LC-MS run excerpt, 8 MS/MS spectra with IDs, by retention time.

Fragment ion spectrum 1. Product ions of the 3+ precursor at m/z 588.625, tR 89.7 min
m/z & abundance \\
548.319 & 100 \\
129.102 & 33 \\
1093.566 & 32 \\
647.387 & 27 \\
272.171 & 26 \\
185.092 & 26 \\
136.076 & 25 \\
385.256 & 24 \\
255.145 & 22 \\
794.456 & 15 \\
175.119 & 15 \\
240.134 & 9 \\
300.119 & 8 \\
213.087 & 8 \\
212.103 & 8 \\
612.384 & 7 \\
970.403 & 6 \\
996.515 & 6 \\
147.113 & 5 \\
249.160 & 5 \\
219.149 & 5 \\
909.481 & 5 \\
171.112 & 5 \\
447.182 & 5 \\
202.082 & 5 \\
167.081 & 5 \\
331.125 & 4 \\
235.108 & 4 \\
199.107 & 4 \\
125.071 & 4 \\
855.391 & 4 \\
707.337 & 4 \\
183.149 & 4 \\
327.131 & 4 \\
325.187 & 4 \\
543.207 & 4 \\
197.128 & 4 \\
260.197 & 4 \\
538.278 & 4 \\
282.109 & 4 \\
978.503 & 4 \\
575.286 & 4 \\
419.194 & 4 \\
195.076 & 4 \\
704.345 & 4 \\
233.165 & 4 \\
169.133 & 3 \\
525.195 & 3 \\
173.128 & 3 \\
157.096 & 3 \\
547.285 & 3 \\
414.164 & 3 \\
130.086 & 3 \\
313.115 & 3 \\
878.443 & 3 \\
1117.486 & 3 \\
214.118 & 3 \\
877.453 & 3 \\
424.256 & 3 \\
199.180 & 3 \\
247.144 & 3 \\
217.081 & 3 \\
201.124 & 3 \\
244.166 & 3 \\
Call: DPNSEKPSDFVYLPR
Chance of being right: 99%
Fragment ions: 136.076 -> Y immonium, 175.119 -> y1, 185.092 -> a2, 195.076 -> b2-H2O, 202.082 -> internal-NS, 212.103 -> internal-PN, 213.087 -> b2, 217.081 -> internal-SE, 219.149 -> internal-FV-CO, 247.144 -> internal-FV, 255.145 -> y2-NH3, 272.171 -> y2, 282.109 -> internal-PSD-H2O, 300.119 -> internal-PSD, 313.115 -> internal-NSE-H2O, 327.131 -> b3, 331.125 -> internal-NSE, 385.256 -> y3, 414.164 -> b4, 419.194 -> b8-H2O++, 525.195 -> b5-H2O, 538.278 -> y9-H2O++, 543.207 -> b5, 547.285 -> y9++, 548.319 -> y4, 647.387 -> y5, 794.456 -> y6, 855.391 -> b8, 909.481 -> y7, 970.403 -> b9, 978.503 -> y8-H2O, 996.515 -> y8, 1093.566 -> y9, 1117.486 -> b10

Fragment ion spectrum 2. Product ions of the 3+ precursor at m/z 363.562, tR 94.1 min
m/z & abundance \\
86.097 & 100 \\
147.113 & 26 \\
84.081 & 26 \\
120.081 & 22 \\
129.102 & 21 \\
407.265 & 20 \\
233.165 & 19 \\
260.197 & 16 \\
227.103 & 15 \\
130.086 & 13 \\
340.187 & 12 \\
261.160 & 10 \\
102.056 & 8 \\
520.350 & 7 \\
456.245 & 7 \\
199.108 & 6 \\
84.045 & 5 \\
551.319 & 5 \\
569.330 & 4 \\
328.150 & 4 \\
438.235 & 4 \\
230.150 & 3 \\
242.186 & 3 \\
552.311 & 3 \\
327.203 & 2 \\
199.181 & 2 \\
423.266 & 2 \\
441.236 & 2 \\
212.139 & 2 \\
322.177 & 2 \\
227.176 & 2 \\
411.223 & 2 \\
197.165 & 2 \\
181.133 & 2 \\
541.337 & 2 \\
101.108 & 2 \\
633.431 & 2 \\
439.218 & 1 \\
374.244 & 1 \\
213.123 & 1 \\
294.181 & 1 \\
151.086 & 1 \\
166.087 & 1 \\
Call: KTPELIFLK
Chance of being right: 99%
Fragment ions: 84.045 -> E-H2O immonium, 84.081 -> K-NH3 immonium, 86.097 -> L/I immonium, 101.108 -> a1, 102.056 -> E immonium, 120.081 -> F immonium, 129.102 -> y1-H2O, 130.086 -> y1-NH3, 147.113 -> y1, 199.108 -> internal-TP, 199.181 -> internal-LI-CO, 212.139 -> b2-H2O, 213.123 -> b2-NH3, 227.103 -> internal-PE, 227.176 -> internal-LI, 230.150 -> b2, 233.165 -> internal-IF-CO, 242.186 -> y2-H2O, 260.197 -> y2, 261.160 -> internal-IF, 322.177 -> internal-PEL-H2O, 327.203 -> b3, 328.150 -> internal-TPE, 340.187 -> internal-PEL, 374.244 -> internal-LIF, 407.265 -> y3, 438.235 -> b4-H2O, 439.218 -> b4-NH3, 441.236 -> internal-TPEL, 456.245 -> b4, 520.350 -> y4, 541.337 -> a5, 551.319 -> b5-H2O, 569.330 -> b5, 633.431 -> y5

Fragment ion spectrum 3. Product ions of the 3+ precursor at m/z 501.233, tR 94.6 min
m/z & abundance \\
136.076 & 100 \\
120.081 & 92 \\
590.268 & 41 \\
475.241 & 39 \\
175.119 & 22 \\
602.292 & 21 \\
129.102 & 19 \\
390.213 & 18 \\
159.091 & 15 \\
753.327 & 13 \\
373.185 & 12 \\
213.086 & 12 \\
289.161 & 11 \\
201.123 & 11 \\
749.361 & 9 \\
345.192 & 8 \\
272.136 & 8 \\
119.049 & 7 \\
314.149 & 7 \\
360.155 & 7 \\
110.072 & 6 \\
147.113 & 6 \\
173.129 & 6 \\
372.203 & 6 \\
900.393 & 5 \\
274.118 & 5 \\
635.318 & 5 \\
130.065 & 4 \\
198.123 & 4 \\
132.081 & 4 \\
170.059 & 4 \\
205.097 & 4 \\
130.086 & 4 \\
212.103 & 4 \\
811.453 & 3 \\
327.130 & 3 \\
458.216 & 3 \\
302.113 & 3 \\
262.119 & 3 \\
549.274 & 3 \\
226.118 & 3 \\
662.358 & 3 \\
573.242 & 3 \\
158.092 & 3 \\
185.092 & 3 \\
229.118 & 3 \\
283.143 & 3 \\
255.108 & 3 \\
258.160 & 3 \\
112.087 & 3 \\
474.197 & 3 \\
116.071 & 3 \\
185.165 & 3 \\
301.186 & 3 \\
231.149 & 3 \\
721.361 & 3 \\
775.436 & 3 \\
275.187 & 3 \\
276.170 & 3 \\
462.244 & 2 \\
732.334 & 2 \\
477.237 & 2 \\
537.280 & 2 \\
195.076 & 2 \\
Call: KFNPDFYDWNR
Chance of being right: 99%
Fragment ions: 112.087 -> R-NH3 immonium, 120.081 -> F immonium, 136.076 -> Y immonium, 158.092 -> y1-NH3, 159.091 -> W immonium, 175.119 -> y1, 185.092 -> internal-PD-CO, 212.103 -> internal-NP, 213.086 -> internal-PD, 258.160 -> b2-H2O, 262.119 -> internal-FN, 272.136 -> y2-NH3, 274.118 -> internal-DW-CO, 276.170 -> b2, 289.161 -> y2, 302.113 -> internal-DW, 327.130 -> internal-NPD, 360.155 -> internal-PDF, 372.203 -> b3-H2O, 373.185 -> b3-NH3, 390.213 -> b3, 458.216 -> y3-NH3, 474.197 -> internal-FNPD, 475.241 -> y3, 573.242 -> y4-NH3, 590.268 -> y4, 602.292 -> b5, 721.361 -> a6, 732.334 -> b6-NH3, 749.361 -> b6, 753.327 -> y5, 900.393 -> y6

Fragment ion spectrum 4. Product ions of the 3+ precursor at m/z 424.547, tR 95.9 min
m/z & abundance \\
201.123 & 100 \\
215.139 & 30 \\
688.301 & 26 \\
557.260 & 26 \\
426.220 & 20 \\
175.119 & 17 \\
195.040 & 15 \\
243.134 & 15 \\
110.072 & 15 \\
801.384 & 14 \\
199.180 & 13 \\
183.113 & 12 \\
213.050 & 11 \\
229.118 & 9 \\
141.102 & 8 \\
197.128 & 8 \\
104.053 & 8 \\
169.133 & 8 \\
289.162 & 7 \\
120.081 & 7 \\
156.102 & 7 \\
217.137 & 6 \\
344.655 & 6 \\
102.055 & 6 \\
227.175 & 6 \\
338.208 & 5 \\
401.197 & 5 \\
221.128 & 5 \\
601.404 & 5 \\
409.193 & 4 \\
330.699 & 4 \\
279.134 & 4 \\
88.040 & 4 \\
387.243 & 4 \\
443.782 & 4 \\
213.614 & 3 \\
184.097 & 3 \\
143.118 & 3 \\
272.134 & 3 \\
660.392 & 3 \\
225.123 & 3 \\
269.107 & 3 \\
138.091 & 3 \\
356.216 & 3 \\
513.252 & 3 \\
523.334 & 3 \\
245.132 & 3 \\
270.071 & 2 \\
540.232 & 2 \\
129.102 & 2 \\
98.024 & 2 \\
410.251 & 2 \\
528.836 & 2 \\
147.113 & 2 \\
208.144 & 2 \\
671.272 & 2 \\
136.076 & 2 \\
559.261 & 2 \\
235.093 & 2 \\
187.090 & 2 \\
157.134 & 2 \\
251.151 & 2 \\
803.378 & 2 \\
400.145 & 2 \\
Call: DLELLMMHNR
Chance of being right: 99%
Fragment ions: 88.040 -> a1, 102.055 -> E immonium, 104.053 -> M immonium, 110.072 -> H immonium, 175.119 -> y1, 199.180 -> internal-LL-CO, 201.123 -> a2, 213.614 -> y3++, 215.139 -> internal-LE-CO, 217.137 -> internal-LM-CO, 225.123 -> internal-LE-H2O, 227.175 -> internal-LL, 229.118 -> b2, 243.134 -> internal-LE, 245.132 -> internal-LM, 269.107 -> internal-MH, 272.134 -> y2-NH3, 279.134 -> y4++, 289.162 -> y2, 338.208 -> internal-LEL-H2O, 344.655 -> y5++, 356.216 -> internal-LEL, 400.145 -> internal-MMH, 401.197 -> y6++, 409.193 -> y3-NH3, 426.220 -> y3, 513.252 -> y8-H2O++, 540.232 -> y4-NH3, 557.260 -> y4, 671.272 -> y5-NH3, 688.301 -> y5, 801.384 -> y6

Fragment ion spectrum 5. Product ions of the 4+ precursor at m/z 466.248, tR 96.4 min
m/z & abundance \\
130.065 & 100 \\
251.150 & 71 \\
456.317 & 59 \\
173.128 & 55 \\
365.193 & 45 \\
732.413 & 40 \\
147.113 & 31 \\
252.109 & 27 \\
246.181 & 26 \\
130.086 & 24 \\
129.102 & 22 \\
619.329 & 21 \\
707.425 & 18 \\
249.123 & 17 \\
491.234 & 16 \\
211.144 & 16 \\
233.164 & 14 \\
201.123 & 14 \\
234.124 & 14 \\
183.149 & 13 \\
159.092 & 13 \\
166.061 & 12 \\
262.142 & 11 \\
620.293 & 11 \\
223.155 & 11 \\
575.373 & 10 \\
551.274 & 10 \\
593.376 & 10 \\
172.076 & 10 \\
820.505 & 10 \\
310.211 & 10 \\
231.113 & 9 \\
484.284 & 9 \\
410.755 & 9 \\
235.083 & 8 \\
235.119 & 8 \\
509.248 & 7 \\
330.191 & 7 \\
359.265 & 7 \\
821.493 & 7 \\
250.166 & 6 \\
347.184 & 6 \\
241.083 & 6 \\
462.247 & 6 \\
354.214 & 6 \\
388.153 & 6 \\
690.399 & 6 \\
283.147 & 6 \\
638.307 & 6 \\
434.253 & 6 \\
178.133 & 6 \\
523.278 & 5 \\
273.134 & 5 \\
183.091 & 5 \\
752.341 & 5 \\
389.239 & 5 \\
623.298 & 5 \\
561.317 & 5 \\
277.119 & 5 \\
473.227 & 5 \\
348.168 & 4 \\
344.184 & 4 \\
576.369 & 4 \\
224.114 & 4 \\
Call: LHNWSQEFLNHPIVK
Chance of being right: 99%
Fragment ions: 129.102 -> y1-H2O, 130.086 -> y1-NH3, 147.113 -> y1, 159.092 -> W immonium, 183.149 -> internal-PI-CO, 211.144 -> internal-PI, 223.155 -> a2, 224.114 -> internal-HN-CO, 235.119 -> internal-HP, 246.181 -> y2, 249.123 -> internal-EF-CO, 251.150 -> b2, 252.109 -> internal-HN, 277.119 -> internal-EF, 310.211 -> internal-PIV, 347.184 -> b3-H2O, 348.168 -> b3-NH3, 354.214 -> y6++, 359.265 -> y3, 365.193 -> b3, 410.755 -> y7++, 456.317 -> y4, 462.247 -> internal-LNHP, 484.284 -> y8++, 523.278 -> a4, 551.274 -> b4, 593.376 -> y5, 620.293 -> b5-H2O, 638.307 -> b5, 690.399 -> y6-NH3, 707.425 -> y6, 820.505 -> y7

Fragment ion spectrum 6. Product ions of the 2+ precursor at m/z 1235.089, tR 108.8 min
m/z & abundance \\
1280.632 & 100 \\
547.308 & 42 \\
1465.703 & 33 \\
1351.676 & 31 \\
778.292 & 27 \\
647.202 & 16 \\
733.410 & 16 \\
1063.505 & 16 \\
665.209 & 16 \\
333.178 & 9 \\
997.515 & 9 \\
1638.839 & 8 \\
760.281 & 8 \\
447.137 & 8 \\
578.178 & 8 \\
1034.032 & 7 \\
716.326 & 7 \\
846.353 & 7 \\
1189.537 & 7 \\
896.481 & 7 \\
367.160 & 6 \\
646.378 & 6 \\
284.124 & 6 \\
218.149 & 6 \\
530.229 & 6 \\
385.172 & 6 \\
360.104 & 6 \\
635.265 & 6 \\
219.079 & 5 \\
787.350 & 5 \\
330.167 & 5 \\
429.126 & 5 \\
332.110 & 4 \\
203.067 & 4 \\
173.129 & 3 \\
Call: ISMSDEDLLNAPGETYSVTLDAK
Chance of being right: 99%
Fragment ions: 173.129 -> a2, 203.067 -> internal-SD, 218.149 -> y2, 219.079 -> internal-SM, 284.124 -> internal-PGE, 330.167 -> internal-TLD, 332.110 -> internal-SDE, 333.178 -> y3, 360.104 -> internal-DED, 385.172 -> internal-PGET, 447.137 -> internal-SDED, 547.308 -> y5, 635.265 -> internal-PGETYS, 646.378 -> y6, 733.410 -> y7, 760.281 -> b7-H2O, 778.292 -> b7, 896.481 -> y8, 997.515 -> y9, 1189.537 -> b11, 1280.632 -> y12, 1351.676 -> y13, 1465.703 -> y14

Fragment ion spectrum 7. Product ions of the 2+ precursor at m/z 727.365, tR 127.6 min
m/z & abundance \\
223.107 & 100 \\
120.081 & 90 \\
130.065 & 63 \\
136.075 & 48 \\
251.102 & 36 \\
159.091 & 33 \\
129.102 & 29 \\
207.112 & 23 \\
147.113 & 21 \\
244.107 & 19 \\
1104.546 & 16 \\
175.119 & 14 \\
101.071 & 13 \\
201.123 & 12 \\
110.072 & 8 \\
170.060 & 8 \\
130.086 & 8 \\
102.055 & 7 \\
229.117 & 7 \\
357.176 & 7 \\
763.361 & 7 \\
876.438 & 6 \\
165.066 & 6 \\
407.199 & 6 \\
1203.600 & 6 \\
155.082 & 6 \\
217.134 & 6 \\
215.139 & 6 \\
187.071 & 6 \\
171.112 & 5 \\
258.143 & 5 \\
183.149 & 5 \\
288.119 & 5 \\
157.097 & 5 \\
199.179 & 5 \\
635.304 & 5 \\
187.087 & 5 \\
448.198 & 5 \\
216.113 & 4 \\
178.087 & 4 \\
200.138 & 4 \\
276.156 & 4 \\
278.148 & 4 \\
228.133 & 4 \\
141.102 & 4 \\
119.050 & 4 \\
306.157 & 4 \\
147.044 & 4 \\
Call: SYVDLLQDLMEK
Chance of being right: 99%
Fragment ions: 101.071 -> Q immonium, 102.055 -> E immonium, 129.102 -> y1-H2O, 130.086 -> y1-NH3, 136.075 -> Y immonium, 147.113 -> y1, 223.107 -> a2, 251.102 -> b2, 258.143 -> y2-H2O, 276.156 -> y2, 357.176 -> internal-LQD, 407.199 -> y3, 635.304 -> y5, 763.361 -> y6, 876.438 -> y7, 1104.546 -> y9

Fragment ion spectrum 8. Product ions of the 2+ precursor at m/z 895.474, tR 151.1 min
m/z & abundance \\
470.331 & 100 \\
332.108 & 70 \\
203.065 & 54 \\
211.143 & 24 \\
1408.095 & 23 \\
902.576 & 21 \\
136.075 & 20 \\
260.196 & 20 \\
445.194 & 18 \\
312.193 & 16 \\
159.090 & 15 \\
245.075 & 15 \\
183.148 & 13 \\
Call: SDELDAAWALFTPLLK
Chance of being right: 90%
Fragment ions: 159.090 -> W immonium, 183.148 -> internal-PL-CO, 203.065 -> b2, 211.143 -> internal-PL, 245.075 -> internal-DE, 260.196 -> y2, 312.193 -> internal-TPL, 332.108 -> b3, 445.194 -> b4, 470.331 -> y4, 902.576 -> y8

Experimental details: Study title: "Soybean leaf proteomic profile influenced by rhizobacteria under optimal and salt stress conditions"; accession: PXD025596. Species of origin: Glycine max. The sample: material: leaf; setting: growth chamber, vermiculite; time: 28 days after planting. Digestion: trypsin. Instrument = Q Exactive HF.